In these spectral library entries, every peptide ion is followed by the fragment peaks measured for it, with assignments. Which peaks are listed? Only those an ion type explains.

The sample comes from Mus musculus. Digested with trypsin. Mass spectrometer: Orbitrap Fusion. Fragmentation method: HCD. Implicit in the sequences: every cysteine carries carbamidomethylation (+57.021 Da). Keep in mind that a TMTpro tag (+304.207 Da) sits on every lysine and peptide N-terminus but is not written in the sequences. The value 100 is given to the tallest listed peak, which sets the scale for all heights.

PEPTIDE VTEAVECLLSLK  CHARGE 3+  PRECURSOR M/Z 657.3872
102.055 (rel. 7) [imm. E]
201.124 (rel. 5) [LS internal]
229.118 (rel. 6) [VE internal]
290.081 (rel. 4) [EC internal]
305.215 (rel. 10) [cleaved tag]
404.285 (rel. 9) [b1]
451.322 (rel. 100) [y1]
564.407 (rel. 26) [y2]
633.432 (rel. 6) [y3-H2O]
634.375 (rel. 22) [b3]
651.438 (rel. 43) [y3]
687.397 (rel. 5) [b4-H2O]
705.413 (rel. 77) [b4]
764.523 (rel. 16) [y4]
776.486 (rel. 6) [a5]
804.482 (rel. 38) [b5]
877.614 (rel. 4) [y5]
905.533 (rel. 4) [a6]
933.524 (rel. 33) [b6]
1065.562 (rel. 5) [a7]
1093.552 (rel. 10) [b7]
ID confidence: 0.99

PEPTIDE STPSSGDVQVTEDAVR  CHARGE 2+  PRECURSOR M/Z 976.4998
175.119 (rel. 44) [y1]
305.216 (rel. 20) [cleaved tag]
345.225 (rel. 100) [y3]
392.248 (rel. 49) [b1]
460.253 (rel. 36) [y4]
475.287 (rel. 17) [b2-H2O]
493.295 (rel. 62) [b2]
690.344 (rel. 21) [y6]
936.460 (rel. 31) [b7]
967.498 (rel. 18) [p-H2O++]
967.996 (rel. 36) [p-NH3++]
1016.538 (rel. 54) [y9]
1035.522 (rel. 16) [b8]
1163.585 (rel. 15) [b9]
1459.698 (rel. 37) [y14]
1607.776 (rel. 19) [b13]
ID confidence: 0.99